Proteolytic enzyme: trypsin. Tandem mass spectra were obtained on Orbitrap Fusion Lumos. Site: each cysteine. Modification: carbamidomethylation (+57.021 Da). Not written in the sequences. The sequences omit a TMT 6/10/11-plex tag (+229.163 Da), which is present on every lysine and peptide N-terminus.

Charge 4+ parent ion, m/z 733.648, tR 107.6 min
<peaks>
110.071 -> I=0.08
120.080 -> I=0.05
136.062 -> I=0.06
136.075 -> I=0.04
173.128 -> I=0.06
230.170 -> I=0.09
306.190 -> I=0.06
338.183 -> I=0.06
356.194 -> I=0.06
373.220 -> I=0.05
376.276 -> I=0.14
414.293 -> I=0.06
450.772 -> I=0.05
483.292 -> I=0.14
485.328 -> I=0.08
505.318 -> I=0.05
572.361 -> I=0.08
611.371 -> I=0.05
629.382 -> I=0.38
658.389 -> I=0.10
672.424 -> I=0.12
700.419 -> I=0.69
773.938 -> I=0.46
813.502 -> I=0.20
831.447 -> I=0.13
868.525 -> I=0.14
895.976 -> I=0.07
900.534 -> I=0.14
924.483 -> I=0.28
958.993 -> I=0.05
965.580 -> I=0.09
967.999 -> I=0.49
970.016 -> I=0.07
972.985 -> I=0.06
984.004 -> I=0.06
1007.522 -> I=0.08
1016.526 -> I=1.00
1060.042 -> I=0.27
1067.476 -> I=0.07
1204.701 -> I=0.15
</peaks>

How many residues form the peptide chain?
28 amino acid residues.

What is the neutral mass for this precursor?
With 1.00728 as the proton mass, (m/z − 1.00728) × 4 = 2930.563 Da.

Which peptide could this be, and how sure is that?
ALASGALSPSGEDGERPAAPPLATLPTR [confident, 99%]

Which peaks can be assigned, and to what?
tag ion (230.170) | y3-NH3 (356.194) | y3 (373.220) | b2 (414.293) | y9++ (483.292) | b3 (485.328) | b4 (572.361) | b5-H2O (611.371) | b5 (629.382) | y6 (658.389) | a6 (672.424) | b6 (700.419) | y15++ (773.938) | b7 (813.502) | y16++ (831.447) | y8 (868.525) | y17++ (895.976) | b8 (900.534) | y18++ (924.483) | y19-H2O++ (958.993) | y9 (965.580) | y19++ (967.999) | b19++ (984.004) | y20-H2O++ (1007.522) | y20++ (1016.526) | y21++ (1060.042) | y12 (1204.701)